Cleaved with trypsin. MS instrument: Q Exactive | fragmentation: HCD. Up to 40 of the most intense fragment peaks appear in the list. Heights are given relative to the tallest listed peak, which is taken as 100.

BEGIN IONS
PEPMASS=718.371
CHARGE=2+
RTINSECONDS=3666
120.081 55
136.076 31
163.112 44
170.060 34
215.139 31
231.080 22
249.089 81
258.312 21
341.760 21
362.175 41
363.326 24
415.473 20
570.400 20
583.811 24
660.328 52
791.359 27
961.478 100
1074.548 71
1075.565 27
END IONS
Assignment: M(ox)TLLGLMGELEGR
Estimated probability: 99%
Elemental formula: C60H106N16O20S2 | Monoisotopic mass: 1434.7211 Da | Explained intensity: 60% | Bonds covered: 6 of 12 | Neutral mass: 1434.727 Da | Stretches of unproven order: M1-T2, G5-L6, G8-L10, E11-R13
Peak identities: int. TL 215.139, b2-H2O 231.080, b2 249.089, b3 362.175, y6 660.328, y7 791.359, y9 961.478, y10 1074.548, b10 1075.565